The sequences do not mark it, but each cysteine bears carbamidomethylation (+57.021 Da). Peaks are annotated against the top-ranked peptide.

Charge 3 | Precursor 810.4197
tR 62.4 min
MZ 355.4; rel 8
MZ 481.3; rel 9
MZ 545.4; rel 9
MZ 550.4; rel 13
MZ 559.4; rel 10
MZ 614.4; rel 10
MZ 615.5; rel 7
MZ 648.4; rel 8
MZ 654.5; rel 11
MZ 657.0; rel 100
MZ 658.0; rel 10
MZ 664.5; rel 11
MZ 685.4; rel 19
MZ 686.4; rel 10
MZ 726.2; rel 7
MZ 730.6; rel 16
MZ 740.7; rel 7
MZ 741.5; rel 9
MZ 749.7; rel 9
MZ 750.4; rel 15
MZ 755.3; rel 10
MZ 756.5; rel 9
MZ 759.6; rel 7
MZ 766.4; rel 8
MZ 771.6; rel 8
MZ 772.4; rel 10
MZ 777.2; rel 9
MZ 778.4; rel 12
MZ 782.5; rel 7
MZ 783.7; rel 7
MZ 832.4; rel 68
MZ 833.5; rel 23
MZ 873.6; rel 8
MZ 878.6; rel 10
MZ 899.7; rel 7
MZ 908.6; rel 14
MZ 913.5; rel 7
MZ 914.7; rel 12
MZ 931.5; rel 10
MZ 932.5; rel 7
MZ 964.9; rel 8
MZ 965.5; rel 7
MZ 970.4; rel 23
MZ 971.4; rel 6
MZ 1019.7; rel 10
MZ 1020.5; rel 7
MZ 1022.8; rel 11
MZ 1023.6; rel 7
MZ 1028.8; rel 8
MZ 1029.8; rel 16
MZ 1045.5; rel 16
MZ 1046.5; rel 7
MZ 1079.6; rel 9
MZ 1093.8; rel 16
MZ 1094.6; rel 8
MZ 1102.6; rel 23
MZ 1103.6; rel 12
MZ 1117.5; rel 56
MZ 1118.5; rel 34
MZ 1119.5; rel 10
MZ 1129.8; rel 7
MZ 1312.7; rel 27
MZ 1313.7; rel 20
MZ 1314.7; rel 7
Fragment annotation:
y12++ 657.0
y7+ 832.4
b11+ 1117.5
b11+ isotope 1118.5
y12+ 1312.7
y7+ isotope 833.5
y10+ 1102.6
b10+ 970.4
y12+ isotope 1313.7
y6+ 685.4
y13++ 730.6
b21++ 1093.8
y9+ 1045.5
b18++ 908.6
b11-H2O++ 550.4
y10+ isotope 1103.6
b13++ 664.5
y6+ isotope 686.4
b7+ 755.3
y5+ 614.4
b11++ 559.4
y17-H2O++ 878.6
y8+ 931.5
b19++ 964.9
y9+ isotope 1046.5
y8+ isotope 932.5
b10+ isotope 971.4
Top hit: TPDRGEVSAGFPLGNVFALQEPK
Certainty: 99%
PTMs: none; Mass error: -0.6 ppm; From protein: J domain-containing protein (TCDM_05536, V5BN17); Protein positions: 55-77; Organism: Trypanosoma cruzi; Measured neutral mass: 2428.237 Da; Order not shown by the fragments: T1-V7, S8-G10, P12-L13, Q20-E21, P22-K23

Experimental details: Sample species: Trypanosoma cruzi Dm28c. The study looks for protein interactors of the mRNA export factors TcSub2 and TceIF4AIII in Trypanosoma cruzi, to find new parts of the trypanosome mRNA maturation and export machinery. Each bait purification is paired with a wild-type control purification. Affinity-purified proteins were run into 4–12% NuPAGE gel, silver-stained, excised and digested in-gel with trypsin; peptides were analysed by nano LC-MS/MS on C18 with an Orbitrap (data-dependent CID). Conditions of this sample: strain: Dm28c; genotype: wild type. The proteins underwent trypsin digestion. The instrument was LTQ Orbitrap XL ETD. Low-resolution MS/MS; allow 0.5 m/z on fragment masses.